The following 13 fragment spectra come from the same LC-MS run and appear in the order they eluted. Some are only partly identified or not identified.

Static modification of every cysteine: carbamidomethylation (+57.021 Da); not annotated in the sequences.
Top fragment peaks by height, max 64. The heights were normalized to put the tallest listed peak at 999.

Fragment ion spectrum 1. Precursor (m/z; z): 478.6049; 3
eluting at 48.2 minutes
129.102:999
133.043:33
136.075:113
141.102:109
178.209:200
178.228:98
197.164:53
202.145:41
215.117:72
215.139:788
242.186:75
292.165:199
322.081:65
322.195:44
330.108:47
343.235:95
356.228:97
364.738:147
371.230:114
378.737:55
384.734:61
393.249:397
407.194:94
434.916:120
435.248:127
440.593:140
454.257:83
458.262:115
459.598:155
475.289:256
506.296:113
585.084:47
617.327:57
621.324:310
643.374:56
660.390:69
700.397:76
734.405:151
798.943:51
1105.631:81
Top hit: KLESK(+114.04)LDYKPV, 99%
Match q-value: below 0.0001; Protein match: 26S proteasome regulatory subunit 10B (PSMC6, P62333); Protein positions: 379-389; Protein's organism: Homo sapiens
Fragment assignments:
mz,ion
136.075,Imm-Y
215.139,y2
242.186,b2
343.235,y3
371.230,b3
407.194,int DYK
458.262,b4
506.296,y4
621.324,y5
700.397,b5
734.405,y6

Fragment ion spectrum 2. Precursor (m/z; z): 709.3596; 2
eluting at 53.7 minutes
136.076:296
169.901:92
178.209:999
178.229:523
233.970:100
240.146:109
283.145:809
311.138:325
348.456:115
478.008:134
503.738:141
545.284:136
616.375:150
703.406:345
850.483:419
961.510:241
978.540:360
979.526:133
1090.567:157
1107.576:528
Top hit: FYEQFSK(+114.04)NIK, 80%; alternatively FYEQFSKNIK(+114.04), 20%
Protein match: Heat shock protein HSP 90-alpha (HSP90AA1, P07900); Protein positions: 437-446; Protein's organism: Homo sapiens
Fragment assignments, assuming the first:
mz,ion
136.076,Imm-Y
283.145,a2
311.138,b2
545.284,y8-H2O++
616.375,y4
703.406,y5
850.483,y6
961.510,y7-NH3
978.540,y7
1090.567,y8-NH3
1107.576,y8

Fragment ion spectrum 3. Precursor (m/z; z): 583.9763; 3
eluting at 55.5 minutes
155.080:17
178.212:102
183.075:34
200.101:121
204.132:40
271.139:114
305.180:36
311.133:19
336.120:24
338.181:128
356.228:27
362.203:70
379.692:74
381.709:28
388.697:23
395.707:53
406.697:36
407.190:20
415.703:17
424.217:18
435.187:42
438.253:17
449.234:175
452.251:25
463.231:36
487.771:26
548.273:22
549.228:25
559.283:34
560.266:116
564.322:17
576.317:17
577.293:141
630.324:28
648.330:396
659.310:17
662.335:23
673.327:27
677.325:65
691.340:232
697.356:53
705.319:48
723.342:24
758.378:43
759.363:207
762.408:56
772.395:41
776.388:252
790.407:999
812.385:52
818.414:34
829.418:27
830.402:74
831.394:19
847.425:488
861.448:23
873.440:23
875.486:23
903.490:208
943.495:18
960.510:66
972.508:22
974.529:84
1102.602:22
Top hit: QLQEKYIAVEGTQSR, 55%; alternatively QLQEKIYAVEGTQSR, 20%
Fragment assignments, assuming the first:
mz,ion
379.692,y7-H2O++
388.697,y7++
395.707,b6++
415.703,y8-NH3++
424.217,y8++
452.251,b7++
487.771,b8++
548.273,y5
659.310,y6-H2O
677.325,y6
758.378,y7-H2O
759.363,y7-NH3
762.408,a6
772.395,b6-H2O
776.388,y7
790.407,b6
829.418,y8-H2O
830.402,y8-NH3
847.425,y8
903.490,b7
960.510,y9
974.529,b8

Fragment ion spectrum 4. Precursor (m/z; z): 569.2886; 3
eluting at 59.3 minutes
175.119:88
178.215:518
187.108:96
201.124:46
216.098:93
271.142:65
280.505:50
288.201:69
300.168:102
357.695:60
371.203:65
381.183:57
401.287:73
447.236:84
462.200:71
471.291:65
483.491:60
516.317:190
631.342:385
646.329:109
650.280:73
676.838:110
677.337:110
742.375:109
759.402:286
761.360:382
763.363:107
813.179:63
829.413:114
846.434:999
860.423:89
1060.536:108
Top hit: GK(+114.04)FAQDVSQDDLIR, 99%
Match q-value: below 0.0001; Protein match: Vacuolar-sorting protein SNF8 (SNF8, Q96H20); Protein positions: 133-146; Protein's organism: Homo sapiens
Fragment assignments:
mz,ion
175.119,y1
187.108,int VS
216.098,int SQ
288.201,y2
300.168,b2
371.203,y6-H2O++
381.183,b6++
401.287,y3
447.236,b3
462.200,int FAQD
516.317,y4
631.342,y5
646.329,b5
742.375,y6-NH3
759.402,y6
761.360,b6
829.413,y7-NH3
846.434,y7
860.423,b7
1060.536,y9

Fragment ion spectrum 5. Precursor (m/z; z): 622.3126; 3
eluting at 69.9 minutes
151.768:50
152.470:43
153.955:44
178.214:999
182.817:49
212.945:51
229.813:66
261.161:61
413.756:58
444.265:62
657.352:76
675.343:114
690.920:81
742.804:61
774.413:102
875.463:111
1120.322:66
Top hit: TTAAM(+15.99)WALQTVEK(+114.04)ER, 60%
Fragment assignments:
mz,ion
675.343,y4
774.413,y5
875.463,y6

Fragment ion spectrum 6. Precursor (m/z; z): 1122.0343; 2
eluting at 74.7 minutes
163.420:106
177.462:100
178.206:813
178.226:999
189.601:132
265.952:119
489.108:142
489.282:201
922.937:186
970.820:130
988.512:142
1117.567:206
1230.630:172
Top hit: (+42.01)-ALDGPEQMELEEGK(+114.04)AGSGLR, 90%
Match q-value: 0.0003; Protein match: 26S proteasome regulatory subunit 8 (PSMC5, P62195); Protein positions: 2-21; Protein's organism: Homo sapiens
Fragment assignments:
mz,ion
489.282,y5
922.937,y16++
988.512,y9
1117.567,y10
1230.630,y11

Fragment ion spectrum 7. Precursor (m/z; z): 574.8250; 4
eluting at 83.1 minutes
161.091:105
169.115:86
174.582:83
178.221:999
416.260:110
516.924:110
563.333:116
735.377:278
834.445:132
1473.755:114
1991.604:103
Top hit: TSNLLLSHAGILK(+114.04)VGDFGLAR, 60%
Fragment assignments:
mz,ion
161.091,a2
416.260,y4
563.333,y5
735.377,y7
834.445,y8

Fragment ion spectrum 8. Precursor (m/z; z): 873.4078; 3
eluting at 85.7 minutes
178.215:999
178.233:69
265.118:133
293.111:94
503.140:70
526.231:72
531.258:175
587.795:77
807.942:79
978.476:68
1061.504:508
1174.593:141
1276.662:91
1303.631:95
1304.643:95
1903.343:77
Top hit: EYFGGFGEVESIELPMDNK(+114.04)TNK, 55%; alternatively EYFGGFGEVESIELPMDNKTNK(+114.04), 5%
Fragment assignments, assuming the first:
mz,ion
265.118,a2
293.111,b2
531.258,y8++
587.795,y9++
1061.504,y8
1174.593,y9
1303.631,y10
1304.643,y10 iso1

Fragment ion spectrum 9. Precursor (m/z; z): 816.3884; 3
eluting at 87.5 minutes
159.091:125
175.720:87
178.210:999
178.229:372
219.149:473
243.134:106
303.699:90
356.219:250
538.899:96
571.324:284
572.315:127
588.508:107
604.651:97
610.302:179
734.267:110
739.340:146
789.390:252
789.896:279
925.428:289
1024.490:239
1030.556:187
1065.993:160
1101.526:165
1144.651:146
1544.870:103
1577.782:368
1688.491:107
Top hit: FVASCGFTPDVK(+114.04)VWEVCFGK, 90%
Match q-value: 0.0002; Protein match: Transducin beta-like protein 2 (TBL2, Q9Y4P3); Protein positions: 243-262; Protein's organism: Homo sapiens
Fragment assignments:
mz,ion
159.091,Imm-W
219.149,a2
610.302,y5
739.340,y6
789.390,y12++
789.896,y12++ iso1
925.428,y7
1024.490,y8
1577.782,y12

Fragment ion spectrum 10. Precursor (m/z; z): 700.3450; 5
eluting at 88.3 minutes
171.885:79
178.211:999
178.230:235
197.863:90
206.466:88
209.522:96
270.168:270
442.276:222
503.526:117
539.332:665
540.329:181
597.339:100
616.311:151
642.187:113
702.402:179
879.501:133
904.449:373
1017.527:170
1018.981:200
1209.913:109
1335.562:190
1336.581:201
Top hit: FLK(+114.04)SGDAAIVDMVPGKPMCVESFSDYPPLGR, 60%
Fragment assignments:
mz,ion
270.168,y5++
442.276,y4
539.332,y5
616.311,b11++
702.402,y6
904.449,b8
1017.527,b9
1018.981,y18++

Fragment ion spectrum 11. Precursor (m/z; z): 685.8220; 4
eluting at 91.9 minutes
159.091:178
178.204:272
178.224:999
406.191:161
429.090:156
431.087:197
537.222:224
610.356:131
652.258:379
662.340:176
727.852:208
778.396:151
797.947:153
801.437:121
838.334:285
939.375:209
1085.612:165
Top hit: HKPFVSHFM(+15.99)PVMFSLTWDMACR, 80%; alternatively HKPFVSHFMPVM(+15.99)FSLTWDMACR, 10%
Protein match: Elongation factor Tu, mitochondrial (TUFM, P49411); Protein positions: 370-391; Protein's organism: Homo sapiens
Fragment assignments, assuming the first:
mz,ion
159.091,Imm-W
406.191,y3
537.222,y4
652.258,y5
662.340,b11++
727.852,b12++
838.334,y6
939.375,y7

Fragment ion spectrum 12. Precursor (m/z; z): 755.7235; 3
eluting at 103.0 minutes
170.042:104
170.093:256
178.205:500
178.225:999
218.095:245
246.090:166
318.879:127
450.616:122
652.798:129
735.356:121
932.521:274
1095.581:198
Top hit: NMAEQIIQEIYSQIQSK(+114.04)K, 55%
Fragment assignments:
mz,ion
218.095,a2
246.090,b2
932.521,y7
1095.581,y8

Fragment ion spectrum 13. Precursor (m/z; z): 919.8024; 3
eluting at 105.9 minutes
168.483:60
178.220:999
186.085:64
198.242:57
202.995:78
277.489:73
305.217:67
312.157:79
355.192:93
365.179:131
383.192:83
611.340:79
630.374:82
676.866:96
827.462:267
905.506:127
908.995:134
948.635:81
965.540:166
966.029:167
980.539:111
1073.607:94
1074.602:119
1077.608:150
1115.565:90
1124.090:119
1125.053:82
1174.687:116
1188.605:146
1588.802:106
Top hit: (-17.03)-QLSAQGQMTQLCELINK(+114.04)SGELLAK, 65%; alternatively (-17.03)-QLSAQGQMTQLCELINKSGELLAK(+114.04), 20%
Protein match: COP9 signalosome complex subunit 3 (COPS3, Q9UNS2); Protein positions: 14-37; Protein's organism: Homo sapiens
Fragment assignments, assuming the first:
mz,ion
312.157,b3
365.179,b4-H2O
383.192,b4
630.374,y6
966.029,y16++
1073.607,y9
1074.602,y9 iso1
1115.565,y19-NH3++
1124.090,y19++

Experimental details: Material from Homo sapiens was analysed. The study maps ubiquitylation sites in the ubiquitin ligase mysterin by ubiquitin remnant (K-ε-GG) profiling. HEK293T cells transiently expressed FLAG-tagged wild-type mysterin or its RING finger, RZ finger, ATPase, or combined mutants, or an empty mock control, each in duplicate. Sample conditions: strain: HEK293T; material: cells; extract: K-ε-GG ubiquitin remnant peptide enrichment. The proteins had been digested by trypsin. Mass spectrometer: Orbitrap Fusion Lumos. Fragmentation method: HCD.